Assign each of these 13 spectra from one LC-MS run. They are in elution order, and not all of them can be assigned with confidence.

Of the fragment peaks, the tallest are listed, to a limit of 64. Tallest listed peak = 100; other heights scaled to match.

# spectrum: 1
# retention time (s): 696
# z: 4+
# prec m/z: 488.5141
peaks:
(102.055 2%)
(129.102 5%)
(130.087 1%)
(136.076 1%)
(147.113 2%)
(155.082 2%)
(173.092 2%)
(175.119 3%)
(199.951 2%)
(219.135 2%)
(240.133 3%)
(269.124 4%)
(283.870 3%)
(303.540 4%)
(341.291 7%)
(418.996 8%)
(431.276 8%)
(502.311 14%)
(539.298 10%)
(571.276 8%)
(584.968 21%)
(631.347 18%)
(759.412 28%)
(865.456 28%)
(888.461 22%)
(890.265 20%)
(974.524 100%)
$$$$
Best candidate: VVERPVGPSAAEQEAQRK, 0.90
Modifications: none; Calculated monoisotopic mass: 1950.0283 Da; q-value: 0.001; Order not shown by the fragments: E3-A11, Q16-R17
Annotation:
| m/z | ion |
|---|---|
| 102.055 | E immonium |
| 129.102 | y1-18 |
| 130.087 | y1-17 |
| 147.113 | y1 |
| 155.082 | int. GP |
| 431.276 | y3 |
| 502.311 | y4 |
| 584.968 | y16^3 |
| 631.347 | y5 |
| 759.412 | y6 |
| 888.461 | y7 |
| 974.524 | b10-18 |

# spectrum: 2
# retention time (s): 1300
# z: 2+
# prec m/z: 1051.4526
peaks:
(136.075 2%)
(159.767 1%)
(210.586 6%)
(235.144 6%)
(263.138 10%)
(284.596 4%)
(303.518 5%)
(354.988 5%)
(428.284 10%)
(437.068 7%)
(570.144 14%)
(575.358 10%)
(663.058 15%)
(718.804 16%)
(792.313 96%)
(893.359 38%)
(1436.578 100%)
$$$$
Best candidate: VYAFGGAPTC[+57.0215]GQTPSDDC[+57.0215]AK, 0.60
Annotation:
| m/z | ion |
|---|---|
| 136.075 | Y immonium |
| 235.144 | a2 |
| 263.138 | b2 |
| 718.804 | y13^2 |
| 792.313 | y7 |
| 893.359 | y8 |
| 1436.578 | y13 |

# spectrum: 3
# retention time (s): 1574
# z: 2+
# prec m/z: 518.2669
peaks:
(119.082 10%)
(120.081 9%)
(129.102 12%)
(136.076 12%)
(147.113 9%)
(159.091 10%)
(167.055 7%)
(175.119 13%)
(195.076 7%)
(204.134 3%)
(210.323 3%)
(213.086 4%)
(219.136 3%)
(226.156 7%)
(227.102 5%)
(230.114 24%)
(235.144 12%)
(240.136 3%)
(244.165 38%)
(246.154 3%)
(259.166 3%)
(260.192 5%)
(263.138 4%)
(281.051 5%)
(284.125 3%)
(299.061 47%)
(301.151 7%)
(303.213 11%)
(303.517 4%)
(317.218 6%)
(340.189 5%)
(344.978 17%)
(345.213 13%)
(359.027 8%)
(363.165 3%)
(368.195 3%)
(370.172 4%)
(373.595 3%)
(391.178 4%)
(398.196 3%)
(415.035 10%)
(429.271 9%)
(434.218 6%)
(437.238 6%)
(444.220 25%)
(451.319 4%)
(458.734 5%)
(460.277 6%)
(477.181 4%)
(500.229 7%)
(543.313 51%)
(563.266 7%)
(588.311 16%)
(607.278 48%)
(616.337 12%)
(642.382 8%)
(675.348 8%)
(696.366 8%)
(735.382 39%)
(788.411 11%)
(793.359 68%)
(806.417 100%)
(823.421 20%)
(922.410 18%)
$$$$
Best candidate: TQAFGWTPK, 0.99
Modifications: none; Calculated monoisotopic mass: 1034.5185 Da; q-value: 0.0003; Order not shown by the fragments: T1-Q2, G5-W6
Annotation:
| m/z | ion |
|---|---|
| 120.081 | F immonium |
| 129.102 | y1-18 |
| 147.113 | y1 |
| 159.091 | W immonium |
| 213.086 | b2-17 |
| 226.156 | y2-18 |
| 230.114 | b2 |
| 244.165 | y2 |
| 284.125 | b3-17 |
| 301.151 | b3 |
| 345.213 | y3 |
| 368.195 | y6^2 |
| 391.178 | int. FGW |
| 458.734 | y8-18^2 |
| 588.311 | y5 |
| 735.382 | y6 |
| 788.411 | y7-18 |
| 806.417 | y7 |

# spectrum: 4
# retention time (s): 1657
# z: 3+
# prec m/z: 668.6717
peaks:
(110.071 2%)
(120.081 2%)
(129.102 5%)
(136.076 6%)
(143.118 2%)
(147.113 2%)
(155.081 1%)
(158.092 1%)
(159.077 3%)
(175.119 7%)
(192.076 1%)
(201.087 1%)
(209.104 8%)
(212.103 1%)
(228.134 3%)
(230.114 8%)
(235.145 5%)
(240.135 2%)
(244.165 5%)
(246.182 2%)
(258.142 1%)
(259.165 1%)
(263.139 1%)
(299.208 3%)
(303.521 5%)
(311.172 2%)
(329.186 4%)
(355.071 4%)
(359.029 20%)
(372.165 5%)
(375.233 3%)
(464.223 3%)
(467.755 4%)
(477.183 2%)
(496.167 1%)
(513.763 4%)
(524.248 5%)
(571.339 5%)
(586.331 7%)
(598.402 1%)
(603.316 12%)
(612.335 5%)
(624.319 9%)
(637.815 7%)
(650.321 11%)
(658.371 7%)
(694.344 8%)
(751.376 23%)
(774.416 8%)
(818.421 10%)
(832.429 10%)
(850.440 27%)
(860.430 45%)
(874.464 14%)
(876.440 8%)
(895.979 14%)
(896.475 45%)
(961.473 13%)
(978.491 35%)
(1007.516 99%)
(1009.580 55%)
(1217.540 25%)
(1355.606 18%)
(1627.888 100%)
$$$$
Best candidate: DKAHLSAM[+15.9949]GVQVGAVSFDR, 0.90
Modifications: oxidation on M8; Calculated monoisotopic mass: 2002.9895 Da; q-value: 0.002; Order not shown by the fragments: D1-G9, A14-V15, S16-D18
Annotation:
| m/z | ion |
|---|---|
| 110.071 | H immonium |
| 120.081 | F immonium |
| 158.092 | y1-17 |
| 175.119 | y1 |
| 464.223 | b9^2 |
| 513.763 | b10^2 |
| 524.248 | y4 |
| 694.344 | y6 |
| 751.376 | y7 |
| 832.429 | y8-18 |
| 850.440 | y8 |
| 961.473 | y9-17 |
| 978.491 | y9 |

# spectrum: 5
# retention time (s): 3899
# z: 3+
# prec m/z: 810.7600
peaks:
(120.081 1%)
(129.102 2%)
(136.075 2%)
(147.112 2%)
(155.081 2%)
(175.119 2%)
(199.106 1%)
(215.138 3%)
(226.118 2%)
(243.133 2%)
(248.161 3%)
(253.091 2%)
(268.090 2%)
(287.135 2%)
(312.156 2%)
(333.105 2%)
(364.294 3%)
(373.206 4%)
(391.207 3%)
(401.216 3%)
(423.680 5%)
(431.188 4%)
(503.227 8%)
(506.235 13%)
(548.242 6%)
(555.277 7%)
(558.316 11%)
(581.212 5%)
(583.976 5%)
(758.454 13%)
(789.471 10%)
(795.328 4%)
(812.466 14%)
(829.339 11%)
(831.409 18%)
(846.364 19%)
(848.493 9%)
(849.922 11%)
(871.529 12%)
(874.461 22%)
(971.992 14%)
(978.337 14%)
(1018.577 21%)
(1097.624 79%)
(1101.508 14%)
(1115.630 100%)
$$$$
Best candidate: TNATETNNLAALTPGATLDVTITK, 0.90
Modifications: none; Calculated monoisotopic mass: 2429.2649 Da; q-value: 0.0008; Order not shown by the fragments: T1-A3, T4-N8, L9-A11, L12-T13, G15-T17, L18-I22
Annotation:
| m/z | ion |
|---|---|
| 129.102 | y1-18 |
| 147.112 | y1 |
| 155.081 | int. PG |
| 199.106 | int. TP |
| 215.138 | int. LT |
| 226.118 | int. PGA |
| 248.161 | y2 |
| 287.135 | b3 |
| 555.277 | int. PGATLD |
| 558.316 | y11^2 |
| 789.471 | y7 |
| 829.339 | b8-17 |
| 846.364 | b8 |
| 1018.577 | y10 |
| 1097.624 | y11-18 |
| 1101.508 | b11 |
| 1115.630 | y11 |

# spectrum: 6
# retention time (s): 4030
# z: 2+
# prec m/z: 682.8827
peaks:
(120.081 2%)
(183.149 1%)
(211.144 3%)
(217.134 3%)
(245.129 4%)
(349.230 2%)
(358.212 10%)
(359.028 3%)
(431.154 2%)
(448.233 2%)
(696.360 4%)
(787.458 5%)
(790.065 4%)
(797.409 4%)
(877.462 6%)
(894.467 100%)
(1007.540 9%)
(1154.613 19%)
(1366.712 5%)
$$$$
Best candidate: LPFLPTYSASLR, 0.90
Modifications: none; Calculated monoisotopic mass: 1363.7500 Da; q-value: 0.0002; Order not shown by the fragments: L1-P2, Y7-R12
Annotation:
| m/z | ion |
|---|---|
| 120.081 | F immonium |
| 183.149 | a2 |
| 211.144 | b2 |
| 217.134 | int. PF-28 |
| 245.129 | int. PF |
| 358.212 | b3 |
| 696.360 | y6 |
| 797.409 | y7 |
| 894.467 | y8 |
| 1007.540 | y9 |
| 1154.613 | y10 |

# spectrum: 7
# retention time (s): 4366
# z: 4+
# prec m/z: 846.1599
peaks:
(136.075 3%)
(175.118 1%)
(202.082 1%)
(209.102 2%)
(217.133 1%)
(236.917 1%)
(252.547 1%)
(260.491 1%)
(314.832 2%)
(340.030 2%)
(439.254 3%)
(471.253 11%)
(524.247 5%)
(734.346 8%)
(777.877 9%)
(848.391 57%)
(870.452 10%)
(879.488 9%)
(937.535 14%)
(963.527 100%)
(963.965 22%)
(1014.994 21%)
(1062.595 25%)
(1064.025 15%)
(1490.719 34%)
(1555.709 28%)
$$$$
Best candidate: AHPEVAENPFYVTGESYAGHYVPAVSSAIYR, 0.90
Modifications: none; Calculated monoisotopic mass: 3380.6102 Da; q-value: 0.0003; Order not shown by the fragments: A1-H2, P3-E7, P9-Y11, V12-T13, G14-Y21, P23-Y30
Annotation:
| m/z | ion |
|---|---|
| 136.075 | Y immonium |
| 175.118 | y1 |
| 209.102 | b2 |
| 734.346 | b7 |
| 848.391 | b8 |
| 963.527 | y9 |
| 963.965 | y18^2 |
| 1062.595 | y10 |
| 1064.025 | y20^2 |

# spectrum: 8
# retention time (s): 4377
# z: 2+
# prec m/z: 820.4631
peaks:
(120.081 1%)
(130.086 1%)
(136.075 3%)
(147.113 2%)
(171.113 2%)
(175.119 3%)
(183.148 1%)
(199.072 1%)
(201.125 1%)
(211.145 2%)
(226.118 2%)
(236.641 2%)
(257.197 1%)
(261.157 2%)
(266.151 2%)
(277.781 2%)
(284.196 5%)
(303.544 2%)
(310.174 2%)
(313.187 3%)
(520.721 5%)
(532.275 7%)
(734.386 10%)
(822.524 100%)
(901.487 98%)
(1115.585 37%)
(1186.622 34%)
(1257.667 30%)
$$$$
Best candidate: LGLVAADVPIVGC[+57.0215]VTR, 0.90
Modifications: carbamidomethylation on C13; Calculated monoisotopic mass: 1638.9127 Da; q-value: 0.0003; Order not shown by the fragments: L1-G2, D7-V8, P9-T15
Annotation:
| m/z | ion |
|---|---|
| 171.113 | b2 |
| 175.119 | y1 |
| 183.148 | int. PI-28 |
| 201.125 | int. VT |
| 211.145 | int. PI |
| 284.196 | b3 |
| 901.487 | y8 |
| 1115.585 | y10 |
| 1186.622 | y11 |
| 1257.667 | y12 |

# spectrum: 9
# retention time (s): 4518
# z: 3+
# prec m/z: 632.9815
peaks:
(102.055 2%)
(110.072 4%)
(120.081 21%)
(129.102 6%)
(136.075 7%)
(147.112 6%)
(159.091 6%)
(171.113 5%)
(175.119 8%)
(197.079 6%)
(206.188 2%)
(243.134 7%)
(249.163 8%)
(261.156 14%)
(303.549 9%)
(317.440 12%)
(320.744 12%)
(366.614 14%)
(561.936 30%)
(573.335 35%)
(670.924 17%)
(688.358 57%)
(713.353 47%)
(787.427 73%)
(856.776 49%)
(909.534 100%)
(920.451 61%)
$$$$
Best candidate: VALYDTANDFVDGALAGGK, 0.90
Modifications: none; Calculated monoisotopic mass: 1895.9265 Da; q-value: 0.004; Order not shown by the fragments: V1-A2, L3-F10, G13-A16
Annotation:
| m/z | ion |
|---|---|
| 120.081 | F immonium |
| 129.102 | y1-18 |
| 136.075 | Y immonium |
| 147.112 | y1 |
| 171.113 | b2 |
| 261.156 | y3 |
| 573.335 | y7 |
| 688.358 | y8 |
| 787.427 | y9 |

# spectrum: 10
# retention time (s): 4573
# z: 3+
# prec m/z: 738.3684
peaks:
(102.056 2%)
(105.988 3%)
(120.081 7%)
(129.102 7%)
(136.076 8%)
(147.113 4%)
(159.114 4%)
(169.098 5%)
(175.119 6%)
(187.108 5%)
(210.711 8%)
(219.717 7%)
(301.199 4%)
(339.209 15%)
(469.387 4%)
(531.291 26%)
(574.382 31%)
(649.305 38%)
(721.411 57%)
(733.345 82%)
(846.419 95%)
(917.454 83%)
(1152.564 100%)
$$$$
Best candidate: VDQVNALEPAMQALSDDQLR, 0.90
Modifications: none; Calculated monoisotopic mass: 2212.0794 Da; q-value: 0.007; Order not shown by the fragments: V1-Q12, S15-D16, D17-L19
Annotation:
| m/z | ion |
|---|---|
| 102.056 | E immonium |
| 169.098 | int. PA |
| 175.119 | y1 |
| 187.108 | a2 |
| 531.291 | y4 |
| 733.345 | y6 |
| 846.419 | y7 |
| 917.454 | y8 |

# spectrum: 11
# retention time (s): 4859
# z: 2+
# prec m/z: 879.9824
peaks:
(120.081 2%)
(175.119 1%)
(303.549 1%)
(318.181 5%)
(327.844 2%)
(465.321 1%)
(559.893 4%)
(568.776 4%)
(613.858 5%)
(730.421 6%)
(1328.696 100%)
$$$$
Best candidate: AVFIPVELC[+57.0215]TVVAGQR, 0.90
Modifications: carbamidomethylation on C9; Calculated monoisotopic mass: 1757.9498 Da; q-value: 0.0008; Order not shown by the fragments: A1-F3, P5-C9, T10-Q15
Annotation:
| m/z | ion |
|---|---|
| 120.081 | F immonium |
| 175.119 | y1 |
| 318.181 | b3 |
| 730.421 | y7 |
| 1328.696 | y12 |

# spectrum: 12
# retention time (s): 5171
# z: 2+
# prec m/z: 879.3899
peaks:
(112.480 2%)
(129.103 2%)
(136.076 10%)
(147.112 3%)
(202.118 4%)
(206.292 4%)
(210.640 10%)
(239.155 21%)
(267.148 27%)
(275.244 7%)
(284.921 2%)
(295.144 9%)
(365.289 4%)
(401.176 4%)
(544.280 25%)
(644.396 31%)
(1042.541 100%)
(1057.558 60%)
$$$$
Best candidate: FFYDYSLYDSYFK, 0.90
Modifications: none; Calculated monoisotopic mass: 1756.7661 Da; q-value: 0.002; Order not shown by the fragments: Y3-D9, S10-F12
Annotation:
| m/z | ion |
|---|---|
| 129.103 | y1-18 |
| 136.076 | Y immonium |
| 147.112 | y1 |
| 267.148 | a2 |
| 295.144 | b2 |
| 544.280 | y4 |

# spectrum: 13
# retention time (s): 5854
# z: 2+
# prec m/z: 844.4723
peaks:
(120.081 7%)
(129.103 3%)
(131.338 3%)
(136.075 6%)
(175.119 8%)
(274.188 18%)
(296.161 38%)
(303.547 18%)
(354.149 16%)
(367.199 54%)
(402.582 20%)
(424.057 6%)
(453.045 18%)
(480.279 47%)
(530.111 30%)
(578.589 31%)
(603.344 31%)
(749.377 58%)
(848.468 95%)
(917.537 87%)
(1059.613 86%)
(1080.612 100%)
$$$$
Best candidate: [-17.0265]-QLAALQYPYLVAQVK, 0.90
Modifications: cyclisation to pyroglutamate on the N-terminus; Calculated monoisotopic mass: 1686.9345 Da; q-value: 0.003; Order not shown by the fragments: Q1-A3, P8-K15
Annotation:
| m/z | ion |
|---|---|
| 129.103 | y1-18 |
| 136.075 | Y immonium |
| 296.161 | b3 |
| 367.199 | b4 |
| 480.279 | b5 |
| 917.537 | y8 |
| 1080.612 | y9 |

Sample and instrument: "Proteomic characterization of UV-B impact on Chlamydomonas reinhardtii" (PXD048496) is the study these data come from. Species sampled: Chlamydomonas reinhardtii. Experimental condition: material: cells, membrane-enriched pellet; treatment: UV-B; time: 16 h; medium: High Salt Medium. Digestion: trypsin. Analysis was carried out on Q Exactive HF.